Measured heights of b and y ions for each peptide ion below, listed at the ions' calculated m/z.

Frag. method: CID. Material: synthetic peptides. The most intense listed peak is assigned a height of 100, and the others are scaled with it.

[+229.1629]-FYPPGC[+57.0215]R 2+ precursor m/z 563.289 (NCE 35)
175.1190/8 "y1"
375.1736/1 "y6^2+"
377.2386/43 "b1"
392.1711/2 "y3"
489.2238/9 "y4"
540.3019/100 "b2"
586.2766/68 "y5"
637.3547/10 "b3"
749.3399/44 "y6"
791.4290/17 "b5"
951.4596/14 "b6"

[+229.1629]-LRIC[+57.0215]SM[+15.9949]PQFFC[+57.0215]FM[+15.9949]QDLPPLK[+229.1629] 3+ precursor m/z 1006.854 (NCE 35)
342.2363/8 "y4^2+"
376.2757/8 "y1"
489.3598/3 "y2"
499.3554/1 "b2"
503.7724/2 "b6^2+"
586.4125/15 "y3"
616.3281/1 "b8^2+"
667.3730/1 "y9^2+"
683.4653/100 "y4"
689.8623/3 "b9^2+"
747.3883/1 "y10^2+"
763.3965/3 "b10^2+"
772.4701/2 "b4"
796.5494/23 "y5"
843.4118/5 "b11^2+"
859.5021/6 "b5"
894.4567/2 "y12^2+"
911.5764/10 "y6"
916.9460/28 "b12^2+"
958.4860/8 "y13^2+"
990.4637/7 "b13^2+"
1039.6349/5 "y7"
1054.4930/8 "b14^2+"
1080.5302/29 "y15^2+"
1103.5903/2 "b7"
1112.0065/55 "b15^2+"
1168.5485/84 "b16^2+"
1186.6703/3 "y8"
1217.0750/9 "b17^2+"
1231.6489/1 "b8"
1265.6013/1 "b18^2+"
1322.1433/6 "b19^2+"
1333.7388/2 "y9"
1338.6541/5 "y19^2+"
1378.7173/5 "b9"
1493.7694/2 "y10"
1525.7856/2 "b10"
1640.8378/1 "y11"

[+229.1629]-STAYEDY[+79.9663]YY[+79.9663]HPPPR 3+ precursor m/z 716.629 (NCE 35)
233.6423/1 "y4^2+"
272.1717/4 "y2"
302.1717/5 "y5^2+"
317.2022/2 "b1"
369.2245/13 "y3"
418.2499/3 "b2"
423.6866/7 "y6^2+"
466.2773/100 "y4"
489.2870/10 "b3"
505.2182/19 "y7^2+"
603.3362/15 "y5"
626.7330/23 "y8^2+"
652.3503/20 "b4"
684.2465/85 "y9^2+"
748.7678/3 "y10^2+"
781.3929/19 "b5"
830.2995/7 "y11^2+"
841.8044/71 "b10^2+"
846.3658/12 "y6"
865.8181/2 "y12^2+"
890.3307/10 "b11^2+"
896.4199/30 "b6"
916.3419/2 "y13^2+"
938.8571/2 "b12^2+"
987.3835/3 "b13^2+"
1009.4291/6 "y7"
1139.4496/18 "b7"
1252.4589/2 "y8"
1302.5129/8 "b8"
1545.5425/12 "b9"

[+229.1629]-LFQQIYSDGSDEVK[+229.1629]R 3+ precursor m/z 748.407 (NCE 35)
343.2543/25 "b1"
481.7770/4 "y6^2+"
490.3227/29 "b2"
510.2878/8 "y7^2+"
532.3768/4 "y2"
567.8013/8 "y8^2+"
618.3813/29 "b3"
631.4453/4 "y3"
692.8489/12 "y10^2+"
760.4879/12 "y4"
859.5239/42 "b5"
875.5148/4 "y5"
877.4495/12 "y13^2+"
950.9838/33 "y14^2+"
1019.5683/21 "y7"
1022.5872/21 "b6"
1035.0514/33 "b14^2+"
1109.6193/4 "b7"
1134.5952/4 "y8"
1221.6273/8 "y9"
1224.6462/100 "b8"
1384.6906/8 "y10"
1483.7267/21 "b11"

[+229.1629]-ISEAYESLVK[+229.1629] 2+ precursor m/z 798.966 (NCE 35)
343.2543/39 "b1"
376.2757/99 "y1"
402.7551/3 "y5^2+"
430.2863/21 "b2"
475.3441/55 "y2"
559.3289/77 "b3"
588.4282/27 "y3"
630.3660/78 "b4"
675.4603/94 "y4"
793.4293/5 "b5"
804.5028/15 "y5"
922.4719/80 "b6"
967.5662/56 "y6"
1009.5040/35 "b7"
1038.6033/70 "y7"
1122.5880/39 "b8"
1167.6459/19 "y8"
1221.6565/69 "b9"
1254.6779/100 "y9"

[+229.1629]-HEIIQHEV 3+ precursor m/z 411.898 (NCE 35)
184.1182/6 "b1^2+"
247.1288/6 "y2"
248.6395/29 "b2^2+"
305.1815/87 "b3^2+"
313.1689/32 "y5^2+"
361.7236/13 "b4^2+"
367.2291/68 "b1"
369.7109/6 "y6^2+"
384.1878/16 "y3"
425.7528/10 "b5^2+"
494.2823/100 "b6^2+"
496.2717/68 "b2"
512.2463/26 "y4"
558.8036/29 "b7^2+"
609.3558/32 "b3"
625.3304/64 "y5"
722.4398/3 "b4"
738.4145/6 "y6"
850.4984/13 "b5"